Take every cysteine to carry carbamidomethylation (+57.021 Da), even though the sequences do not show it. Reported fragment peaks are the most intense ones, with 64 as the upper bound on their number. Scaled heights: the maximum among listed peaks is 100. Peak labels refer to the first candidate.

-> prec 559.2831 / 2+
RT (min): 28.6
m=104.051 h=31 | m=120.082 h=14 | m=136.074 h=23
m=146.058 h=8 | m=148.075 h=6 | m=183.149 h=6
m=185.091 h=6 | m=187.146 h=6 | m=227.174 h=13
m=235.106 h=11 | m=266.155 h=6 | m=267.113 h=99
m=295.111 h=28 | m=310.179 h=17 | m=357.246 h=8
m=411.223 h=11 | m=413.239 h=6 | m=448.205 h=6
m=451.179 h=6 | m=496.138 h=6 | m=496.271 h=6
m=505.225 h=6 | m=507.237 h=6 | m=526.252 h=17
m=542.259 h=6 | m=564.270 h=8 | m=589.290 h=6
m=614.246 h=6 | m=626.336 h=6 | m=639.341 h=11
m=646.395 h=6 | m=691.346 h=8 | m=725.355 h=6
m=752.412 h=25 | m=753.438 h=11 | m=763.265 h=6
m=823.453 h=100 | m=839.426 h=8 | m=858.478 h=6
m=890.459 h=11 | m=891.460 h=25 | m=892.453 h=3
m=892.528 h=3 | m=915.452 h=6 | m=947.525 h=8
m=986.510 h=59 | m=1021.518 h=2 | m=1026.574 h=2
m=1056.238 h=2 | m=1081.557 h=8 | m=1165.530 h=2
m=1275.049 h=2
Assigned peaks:
ion	m/z
imm(M)	104.051
imm(Y)	136.074
internal LI	227.174
internal YA	235.106
a2+	267.113
b2+	295.111
y2+	310.179
y3+	411.223
internal ALID	413.239
y4+	526.252
y5+	639.341
y6+	752.412
y7+	823.453
y8+	986.510
Candidate: MYALIDTYK
Reliability: 99%
Close rivals: none
Modified residues: none; Elemental formula: C52H80N10O15S; Precursor mass error: -0.8 ppm; Share of listed intensity explained: 64%; Bonds covered: 7 of 8; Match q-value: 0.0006; Order not fixed by the main ion series: Y8-K9

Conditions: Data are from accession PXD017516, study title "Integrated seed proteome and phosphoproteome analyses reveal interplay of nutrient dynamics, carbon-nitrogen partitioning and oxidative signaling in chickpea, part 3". Origin (species): Cicer arietinum. Cleaved with trypsin. The data come from TripleTOF 6600.